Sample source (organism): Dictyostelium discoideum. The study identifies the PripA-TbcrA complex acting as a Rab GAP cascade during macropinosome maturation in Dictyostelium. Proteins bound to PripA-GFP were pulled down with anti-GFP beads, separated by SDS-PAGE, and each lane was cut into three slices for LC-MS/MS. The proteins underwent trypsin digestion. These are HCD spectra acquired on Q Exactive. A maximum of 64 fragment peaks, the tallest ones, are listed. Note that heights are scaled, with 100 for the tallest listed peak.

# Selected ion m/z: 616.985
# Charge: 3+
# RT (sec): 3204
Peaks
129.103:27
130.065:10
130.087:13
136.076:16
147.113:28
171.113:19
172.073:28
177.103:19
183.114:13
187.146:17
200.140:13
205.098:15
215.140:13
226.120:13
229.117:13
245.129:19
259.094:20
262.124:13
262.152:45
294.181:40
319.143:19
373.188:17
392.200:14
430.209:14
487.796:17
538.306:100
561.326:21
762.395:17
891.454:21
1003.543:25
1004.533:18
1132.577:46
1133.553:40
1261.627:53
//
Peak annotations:
147.11 → y1
294.18 → y2
538.31 → y4
762.40 → y6
1003.54 → y8
1132.58 → y9
1261.63 → y10
171.11 → b2
129.10 → y1-H2O
130.09 → y1-NH3
373.19 → y6-NH3(2+)
172.07 → int NG
177.10 → int GF-CO
205.10 → int GF
229.12 → int VE
245.13 → int PF
259.09 → int EE
319.14 → int GFN
392.20 → int PFF
Rank 1: IGFNGVEEIQSHPFFK (99%)
Backbone bonds with an ion: 8 of 15; Protein match: Probable serine/threonine-protein kinase ndrB (ndrB, Q54IH8); Precursor neutral mass: 1847.933 Da